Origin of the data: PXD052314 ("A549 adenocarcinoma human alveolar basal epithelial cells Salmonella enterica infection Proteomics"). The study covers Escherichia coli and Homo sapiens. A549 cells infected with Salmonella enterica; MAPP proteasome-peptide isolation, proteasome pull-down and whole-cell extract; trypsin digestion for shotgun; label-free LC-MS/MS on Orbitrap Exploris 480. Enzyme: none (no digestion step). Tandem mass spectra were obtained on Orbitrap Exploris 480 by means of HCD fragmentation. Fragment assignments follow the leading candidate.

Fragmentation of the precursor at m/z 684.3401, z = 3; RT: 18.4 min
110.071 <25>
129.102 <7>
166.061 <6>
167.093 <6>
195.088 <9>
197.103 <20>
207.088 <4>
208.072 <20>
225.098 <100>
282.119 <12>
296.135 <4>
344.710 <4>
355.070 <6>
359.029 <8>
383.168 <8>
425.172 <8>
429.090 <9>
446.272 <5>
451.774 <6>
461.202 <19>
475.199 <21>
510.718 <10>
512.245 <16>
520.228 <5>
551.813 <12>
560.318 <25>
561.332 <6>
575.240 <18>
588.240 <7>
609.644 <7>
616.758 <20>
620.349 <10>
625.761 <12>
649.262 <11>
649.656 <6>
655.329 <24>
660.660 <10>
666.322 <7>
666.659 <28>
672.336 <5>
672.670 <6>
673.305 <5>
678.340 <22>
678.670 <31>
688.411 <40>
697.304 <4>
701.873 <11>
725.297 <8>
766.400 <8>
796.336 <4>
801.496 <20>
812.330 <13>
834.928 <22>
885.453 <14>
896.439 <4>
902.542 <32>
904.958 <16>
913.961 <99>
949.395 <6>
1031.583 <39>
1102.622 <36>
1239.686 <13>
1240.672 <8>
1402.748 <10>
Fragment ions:
ion	m/z
y4	446.272
y5	560.318
y6	688.411
y6(2+)	344.710
y7	801.496
y8	902.542
y8(2+)	451.774
y9	1031.583
y10	1102.622
y10(2+)	551.813
y11	1239.686
y11(2+)	620.349
y12	1402.748
y12(2+)	701.873
y13(2+)	766.400
y14(2+)	834.928
y15(2+)	885.453
y16(2+)	913.961
y16(3+)	609.644
y17(3+)	655.329
b2	225.098
b3	282.119
b4	383.168
b5	520.228
b6	649.262
b7	812.330
b8	949.395
b8(2+)	475.199
b9(2+)	510.718
b10(2+)	575.240
b11(2+)	625.761
y16-H2O(2+)	904.958
b2-H2O	207.088
b11-H2O(2+)	616.758
b12-H2O(2+)	673.305
a2	197.103
p-H2O(3+)	678.340
p-NH3(3+)	678.670
internal HG-CO	167.093
internal HG	195.088
internal HGT	296.135
immonium H	110.071
First choice: SHGTHEYHAETIKNVRTA
P(correct): 99%
Modifications: none
Elemental formula: C87H135N29O29
Monoisotopic mass: 2049.9980 Da
Explained intensity: 80%
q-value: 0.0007
Protein: Pyruvate kinase PKM (PKM, P14618)
Position in protein: 77-94
Observed mass: 2049.998 Da